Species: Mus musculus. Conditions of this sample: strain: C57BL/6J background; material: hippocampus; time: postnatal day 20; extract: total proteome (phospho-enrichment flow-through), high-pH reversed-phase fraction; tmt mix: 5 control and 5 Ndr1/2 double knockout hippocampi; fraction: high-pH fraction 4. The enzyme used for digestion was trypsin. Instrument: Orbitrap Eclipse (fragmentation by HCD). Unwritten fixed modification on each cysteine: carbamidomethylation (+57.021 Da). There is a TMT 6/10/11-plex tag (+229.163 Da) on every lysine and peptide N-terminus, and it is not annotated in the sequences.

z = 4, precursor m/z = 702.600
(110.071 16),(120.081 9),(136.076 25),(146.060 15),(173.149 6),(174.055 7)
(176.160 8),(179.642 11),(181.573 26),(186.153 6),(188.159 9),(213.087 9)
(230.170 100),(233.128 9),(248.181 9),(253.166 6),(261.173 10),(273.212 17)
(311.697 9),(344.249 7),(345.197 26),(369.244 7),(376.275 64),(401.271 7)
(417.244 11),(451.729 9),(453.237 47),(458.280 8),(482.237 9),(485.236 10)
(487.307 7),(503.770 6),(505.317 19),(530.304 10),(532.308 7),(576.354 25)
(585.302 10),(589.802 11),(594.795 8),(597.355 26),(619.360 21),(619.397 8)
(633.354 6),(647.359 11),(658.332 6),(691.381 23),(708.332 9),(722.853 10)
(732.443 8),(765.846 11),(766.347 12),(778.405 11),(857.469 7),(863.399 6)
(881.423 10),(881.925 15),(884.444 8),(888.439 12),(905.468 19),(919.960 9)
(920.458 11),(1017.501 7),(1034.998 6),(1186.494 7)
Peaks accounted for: 120.081 = immonium F | 136.076 = immonium Y | 230.170 = intact tag | 253.166 = y2^2 | 376.275 = y1 | 485.236 = b6^2 | 487.307 = y2-H2O | 505.317 = y2 | 532.308 = b2-NH3 | 619.360 = y3 | 633.354 = b3-NH3 | 647.359 = y8^2 | 732.443 = y4 | 778.405 = y10^2 | 884.444 = y12^2 | 905.468 = b6-CH4SO | 919.960 = y13^2 | 920.458 = y13^2 13C
Peptide: RYTM[+15.9949]GDAPDFDRSQW[+3.9949]LNEK
How sure: 35%